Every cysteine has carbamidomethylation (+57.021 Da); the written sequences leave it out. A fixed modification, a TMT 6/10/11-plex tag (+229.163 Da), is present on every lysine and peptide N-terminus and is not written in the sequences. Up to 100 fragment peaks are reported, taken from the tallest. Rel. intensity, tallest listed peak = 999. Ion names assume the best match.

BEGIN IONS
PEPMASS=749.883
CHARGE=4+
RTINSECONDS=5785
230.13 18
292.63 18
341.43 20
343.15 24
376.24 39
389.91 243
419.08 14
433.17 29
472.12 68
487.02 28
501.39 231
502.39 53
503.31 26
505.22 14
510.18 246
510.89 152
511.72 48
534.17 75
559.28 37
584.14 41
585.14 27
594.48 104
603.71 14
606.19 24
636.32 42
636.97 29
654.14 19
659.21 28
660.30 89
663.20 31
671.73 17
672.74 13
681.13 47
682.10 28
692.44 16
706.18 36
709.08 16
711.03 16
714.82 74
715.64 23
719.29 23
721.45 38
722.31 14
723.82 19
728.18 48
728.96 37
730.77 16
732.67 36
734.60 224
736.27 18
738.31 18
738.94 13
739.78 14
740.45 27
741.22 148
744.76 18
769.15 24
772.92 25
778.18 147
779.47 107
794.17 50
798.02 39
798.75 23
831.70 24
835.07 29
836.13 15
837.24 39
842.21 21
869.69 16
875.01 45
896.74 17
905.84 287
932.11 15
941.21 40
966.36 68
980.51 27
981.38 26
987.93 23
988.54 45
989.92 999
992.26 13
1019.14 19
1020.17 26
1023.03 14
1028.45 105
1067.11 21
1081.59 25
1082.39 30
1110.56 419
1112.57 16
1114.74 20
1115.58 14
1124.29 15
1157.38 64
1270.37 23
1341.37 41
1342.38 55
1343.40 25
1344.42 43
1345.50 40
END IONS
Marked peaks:
389.91	y4
487.02	y5 +P
584.14	y6 +P
681.13	y7 +P
778.18	y8 +P
510.18	y11^2+ +PSG
594.48	y13^2+ +PA
905.84	b15^2+
989.92	b17^2+ +PA
1081.59	b19^2+ +PS
663.20	y7-H2O
Hits: {"SFSMQDLTTIRGDGAPAPSGPPPPGTGR": "fairly high"}
From protein: Receptor expression-enhancing protein 1 (Reep1, Q8BGH4)
Neutral mass: 2995.503 Da
Order not fixed by the main ion series: S1-A15, P16-A17, P18-S19, G25-R28

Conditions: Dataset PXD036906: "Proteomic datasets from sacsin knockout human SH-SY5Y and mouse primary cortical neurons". The biological source of the sample is Mus musculus. Peptides were produced with trypsin as the protease. Fragmentation was done with CID. Fragment masses are of low resolution, good to about 0.5 m/z.